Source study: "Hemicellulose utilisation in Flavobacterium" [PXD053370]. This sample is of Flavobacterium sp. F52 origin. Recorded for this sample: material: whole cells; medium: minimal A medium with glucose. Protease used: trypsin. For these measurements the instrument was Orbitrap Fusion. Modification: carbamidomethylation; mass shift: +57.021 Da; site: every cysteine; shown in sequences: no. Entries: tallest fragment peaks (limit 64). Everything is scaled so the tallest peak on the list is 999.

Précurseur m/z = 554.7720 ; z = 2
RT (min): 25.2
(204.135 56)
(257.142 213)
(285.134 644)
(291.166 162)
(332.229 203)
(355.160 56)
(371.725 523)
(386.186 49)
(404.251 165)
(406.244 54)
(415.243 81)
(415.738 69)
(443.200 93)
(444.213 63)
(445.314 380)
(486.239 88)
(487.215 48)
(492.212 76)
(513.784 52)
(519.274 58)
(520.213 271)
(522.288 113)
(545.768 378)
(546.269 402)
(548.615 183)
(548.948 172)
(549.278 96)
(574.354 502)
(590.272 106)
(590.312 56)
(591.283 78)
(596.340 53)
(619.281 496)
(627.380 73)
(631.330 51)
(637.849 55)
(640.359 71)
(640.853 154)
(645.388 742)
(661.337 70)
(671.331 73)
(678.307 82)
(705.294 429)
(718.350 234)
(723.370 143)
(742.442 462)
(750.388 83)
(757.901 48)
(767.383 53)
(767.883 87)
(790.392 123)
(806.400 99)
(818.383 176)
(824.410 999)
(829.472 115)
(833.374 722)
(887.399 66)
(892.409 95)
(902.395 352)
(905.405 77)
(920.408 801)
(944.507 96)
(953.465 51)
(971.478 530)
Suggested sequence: HFTGFDISGK [99%]
Elemental formula: C51H73N13O15; Calculated monoisotopic mass: 1107.5349 Da; Share of listed intensity explained: 39%; Bonds covered: 8 of 9; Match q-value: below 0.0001; Source protein: Lysine--tRNA ligase (lysS, A0AAC9CXF9); Protein positions: 329-338; Measured neutral mass: 1107.529 Da; Stretches of unproven order: G9-K10
Matched peaks: 204.135 = y(2)+; 257.142 = a(2)+; 285.134 = b(2)+; 291.166 = y(3)+; 386.186 = b(3)+; 404.251 = y(4)+; 443.200 = b(4)+; 444.213 = b(8)-H2O++; 486.239 = y(9)++; 519.274 = y(5)+; 545.768 = precursor-H2O++; 546.269 = precursor-NH3++; 590.272 = b(5)+; 705.294 = b(6)+; 723.370 = y(7)+; 790.392 = a(7)+; 806.400 = y(8)-H2O+; 818.383 = b(7)+; 824.410 = y(8)+; 887.399 = b(8)-H2O+; 905.405 = b(8)+; 953.465 = y(9)-H2O+; 971.478 = y(9)+